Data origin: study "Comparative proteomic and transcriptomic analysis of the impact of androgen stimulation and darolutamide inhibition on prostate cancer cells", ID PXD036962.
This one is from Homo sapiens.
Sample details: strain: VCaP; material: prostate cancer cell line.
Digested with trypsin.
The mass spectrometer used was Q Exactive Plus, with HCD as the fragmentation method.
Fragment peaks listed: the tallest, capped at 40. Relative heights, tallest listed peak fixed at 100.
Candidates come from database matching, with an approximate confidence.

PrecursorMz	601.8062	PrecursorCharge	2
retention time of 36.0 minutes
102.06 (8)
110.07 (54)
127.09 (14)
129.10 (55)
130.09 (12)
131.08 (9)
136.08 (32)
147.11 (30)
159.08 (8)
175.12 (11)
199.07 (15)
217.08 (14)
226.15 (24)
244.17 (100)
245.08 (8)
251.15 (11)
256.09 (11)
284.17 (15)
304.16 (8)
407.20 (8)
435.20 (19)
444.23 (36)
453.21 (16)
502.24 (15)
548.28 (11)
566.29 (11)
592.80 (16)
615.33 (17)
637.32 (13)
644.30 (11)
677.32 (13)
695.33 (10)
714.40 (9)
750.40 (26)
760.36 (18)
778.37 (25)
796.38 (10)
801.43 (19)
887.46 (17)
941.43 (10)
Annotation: y(2) at 244.17 | y(1)-H2O at 129.10 | immonium H at 110.07 | y(7)^2+ at 444.23 | immonium Y at 136.08 | y(1) at 147.11 | y(6) at 750.40 | b(7)-H2O at 778.37 | y(2)-H2O at 226.15 | b(4)-H2O at 435.20 | y(7) at 887.46 | p-H2O^2+ at 592.80 | b(4) at 453.21 | b(2)-H2O at 199.07 | b(2) at 217.08 | y(5) at 637.32 | b(6)-H2O at 677.32 | y(1)-NH3 at 130.09 | b(5)-H2O at 548.28 | internal HL at 251.15 | b(5) at 566.29 | b(7) at 796.38 | b(8)-H2O at 941.43 | b(6) at 695.33 | a(1) at 102.06
Best candidate: ESVHLETYPK, 0.99
Modifications: none; Elemental formula: C54H83N13O18; Theoretical neutral mass: 1201.5979 Da; Precursor error: -0.0 ppm; Share of listed intensity explained: 76%; Bonds covered: 8 of 9; Protein: Paired amphipathic helix protein Sin3a (SIN3A, Q96ST3); Residues: 526-535; Taxon: Homo sapiens; Observed mass: 1201.598 Da
Another precursor seems to contribute: ASDESVLSMHK, charge 2, m/z 602.28; its peaks: b(2) at 159.08 | y(2) at 284.17 | y(4) at 502.24 | y(5) at 615.33 | y(6) at 714.40 | y(7) at 801.43